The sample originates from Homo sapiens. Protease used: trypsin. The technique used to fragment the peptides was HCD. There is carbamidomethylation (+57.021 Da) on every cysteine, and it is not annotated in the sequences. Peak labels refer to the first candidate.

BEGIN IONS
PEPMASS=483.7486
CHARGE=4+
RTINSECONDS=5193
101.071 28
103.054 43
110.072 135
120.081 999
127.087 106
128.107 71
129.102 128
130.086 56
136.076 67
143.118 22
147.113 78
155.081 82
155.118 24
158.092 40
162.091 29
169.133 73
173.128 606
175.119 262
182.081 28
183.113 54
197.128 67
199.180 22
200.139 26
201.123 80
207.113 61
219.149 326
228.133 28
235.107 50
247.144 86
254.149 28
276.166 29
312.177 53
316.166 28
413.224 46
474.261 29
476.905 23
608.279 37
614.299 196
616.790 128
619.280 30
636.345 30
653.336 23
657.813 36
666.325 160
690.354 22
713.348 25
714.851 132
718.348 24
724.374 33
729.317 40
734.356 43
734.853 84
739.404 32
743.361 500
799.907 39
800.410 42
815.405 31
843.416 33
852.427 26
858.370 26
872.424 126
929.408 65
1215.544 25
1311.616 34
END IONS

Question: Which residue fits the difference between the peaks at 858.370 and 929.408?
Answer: Observed difference: 71.038. Matching residue: alanine (A). Residue mass: 71.037.

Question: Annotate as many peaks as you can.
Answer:
  110.072 immonium H
  120.081 immonium F
  127.087 int(GP-CO)
  155.081 int(GP)
  158.092 y1-NH3
  169.133 int(PV-CO)
  173.128 int(SI-CO)
  175.119 y1
  183.113 int(SI-H2O)
  197.128 int(PV)
  201.123 int(SI)
  207.113 y3++
  219.149 a2
  235.107 int(FS)
  247.144 b2
  254.149 int(GPV)
  312.177 y2
  316.166 b3-H2O
  413.224 y3
  476.905 y12+++
  608.279 y10-NH3++
  614.299 y5
  616.790 y10++
  657.813 y11-NH3++
  666.325 y11++
  714.851 y12++
  734.356 y13-H2O++
  734.853 y13-NH3++
  743.361 y13++
  799.907 y14++
  800.410 y14++ iso1
  843.416 y15++
  858.370 y7
  929.408 y8
  1215.544 y10-NH3

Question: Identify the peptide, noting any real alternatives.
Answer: VFSIGPVFRAEDSNTHR
Estimated confidence: 0.99
Other contenders: n/a

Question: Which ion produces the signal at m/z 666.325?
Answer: m/z 666.325, ion y11++, the last 11 residues (VFRAEDSNTHR), charge 2+.

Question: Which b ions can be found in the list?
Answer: b2.

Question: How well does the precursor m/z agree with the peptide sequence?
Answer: Since the calculated m/z is 483.7485, the error works out to +0.2 ppm.

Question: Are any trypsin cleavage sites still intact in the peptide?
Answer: Count: 1. Location: after R9.